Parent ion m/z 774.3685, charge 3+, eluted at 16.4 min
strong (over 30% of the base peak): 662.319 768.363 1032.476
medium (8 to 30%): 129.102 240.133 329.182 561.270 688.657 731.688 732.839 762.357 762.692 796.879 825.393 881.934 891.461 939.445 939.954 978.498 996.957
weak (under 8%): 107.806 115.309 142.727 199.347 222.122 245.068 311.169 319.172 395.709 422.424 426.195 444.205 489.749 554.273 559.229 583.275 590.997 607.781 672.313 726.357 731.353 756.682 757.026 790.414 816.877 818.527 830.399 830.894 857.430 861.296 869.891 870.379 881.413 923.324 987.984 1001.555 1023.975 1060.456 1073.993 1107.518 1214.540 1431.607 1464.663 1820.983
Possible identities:
  EKADDLGKGGNEESTKTGNAGSR: 99%
Mass error: -2.3 ppm; Explained intensity: 77%; Protein: Superoxide dismutase [Cu-Zn] (SOD1, P00441); Taxon: Homo sapiens; Order not fixed by the main ion series: G9-E12, G18-A20, G21-S22
Labelled peaks:
240.133 b2-H2O
311.169 b3-H2O
319.172 y3
329.182 b3
395.709 y8++
426.195 b4-H2O
444.205 b4
489.749 y10++
554.273 y11++
559.229 b5
561.270 y6
607.781 b12++
662.319 y7
672.313 b6
688.657 y21+++
731.353 y22+++
731.688 y22+++ isotope
732.839 y15++
768.363 parent-H2O+++
790.414 y8
796.879 y16++
816.877 y17-NH3++
825.393 y17++
830.399 b16++
830.894 b16++ isotope
857.430 b8
881.934 y18++
891.461 y9
939.445 y19++
939.954 y19++ isotope
978.498 y10
996.957 y20++
1023.975 y21-NH3++
1032.476 y21++
1073.993 b22++
1107.518 y11
1464.663 y15

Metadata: This sample is of Homo sapiens origin. Which fragmentation method? HCD.